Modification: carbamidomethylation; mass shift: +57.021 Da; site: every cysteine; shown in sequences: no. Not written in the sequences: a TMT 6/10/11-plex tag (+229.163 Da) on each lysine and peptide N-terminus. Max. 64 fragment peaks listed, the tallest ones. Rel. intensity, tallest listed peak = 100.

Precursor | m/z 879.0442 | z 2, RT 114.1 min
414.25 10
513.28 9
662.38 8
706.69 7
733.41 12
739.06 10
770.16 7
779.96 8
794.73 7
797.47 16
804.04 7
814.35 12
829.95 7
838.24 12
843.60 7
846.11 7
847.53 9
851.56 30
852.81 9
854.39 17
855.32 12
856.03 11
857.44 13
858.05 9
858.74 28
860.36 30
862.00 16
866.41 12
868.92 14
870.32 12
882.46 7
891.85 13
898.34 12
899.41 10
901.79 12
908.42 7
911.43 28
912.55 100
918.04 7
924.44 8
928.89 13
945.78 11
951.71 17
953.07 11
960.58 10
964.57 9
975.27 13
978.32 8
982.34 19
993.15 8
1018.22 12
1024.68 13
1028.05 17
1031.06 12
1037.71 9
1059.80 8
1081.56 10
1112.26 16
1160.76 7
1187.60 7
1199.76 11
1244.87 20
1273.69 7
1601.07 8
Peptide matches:
1. ALVGGAVGGLAGAASK	0.90
Precursor mass error: +7.2 ppm
Matched intensity: 22%
Bonds covered: 9 of 15
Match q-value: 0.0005
Measured neutral mass: 1756.074 Da
Labelled peaks: 662.38 [y(5)] | 733.41 [y(6)] | 960.58 [y(9)] | 1059.80 [y(10)] | 1187.60 [y(12)] | 1244.87 [y(13)] | 414.25 [b(2)] | 513.28 [b(3)] | 797.47 [b(7)] | 854.39 [b(8)] | 911.43 [b(9)] | 1024.68 [b(10)] | 870.32 [p-18^2] | 855.32 [b(8) 13C]

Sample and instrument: Sample source (organism): Homo sapiens. Proteolytic enzyme: trypsin. The peptide ions were fragmented by CID; the mass spectrometer was Orbitrap Fusion. Fragment tolerance: 0.5 m/z.